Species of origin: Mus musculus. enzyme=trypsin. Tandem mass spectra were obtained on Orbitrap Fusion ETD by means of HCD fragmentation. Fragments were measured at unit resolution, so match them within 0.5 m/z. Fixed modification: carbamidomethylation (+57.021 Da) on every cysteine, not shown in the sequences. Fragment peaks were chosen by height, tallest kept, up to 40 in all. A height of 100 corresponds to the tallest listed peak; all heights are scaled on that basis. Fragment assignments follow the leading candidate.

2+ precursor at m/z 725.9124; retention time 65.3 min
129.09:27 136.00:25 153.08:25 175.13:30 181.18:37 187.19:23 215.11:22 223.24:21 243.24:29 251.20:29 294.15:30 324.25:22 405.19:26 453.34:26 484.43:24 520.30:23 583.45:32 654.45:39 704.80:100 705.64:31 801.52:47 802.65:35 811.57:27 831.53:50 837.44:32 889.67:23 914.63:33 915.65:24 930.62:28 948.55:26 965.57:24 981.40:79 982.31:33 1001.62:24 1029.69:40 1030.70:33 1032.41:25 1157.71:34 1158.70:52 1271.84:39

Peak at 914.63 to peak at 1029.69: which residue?
The spacing of 115.06 matches aspartate (D), whose residue mass is 115.03.

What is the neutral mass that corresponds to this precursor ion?
(m/z − 1.00728) × 2 = 1449.810 Da.

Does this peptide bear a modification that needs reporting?
Yes, the peptide bears carbamylation on the N-terminus.

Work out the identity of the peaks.
175.13: y1; 583.45: y5; 654.45: y6; 801.52: y7; 914.63: y8; 1029.69: y9; 1157.71: y10; 181.18: b1; 294.15: b2; 965.57: b8; 405.19: b3-NH3; 520.30: b4-NH3; 948.55: b8-NH3; 153.08: a1; 915.65: y8 13C; 1030.70: y9 13C

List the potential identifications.
(carb)-HLQDLFAPLVVR
Confidence in the match: fairly high

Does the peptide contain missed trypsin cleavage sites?
Missed cleavages: none.

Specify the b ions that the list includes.
b1, b2 and b8.

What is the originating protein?
Calcium-dependent secretion activator 1 (Cadps, Q80TJ1), residues 974 to 985.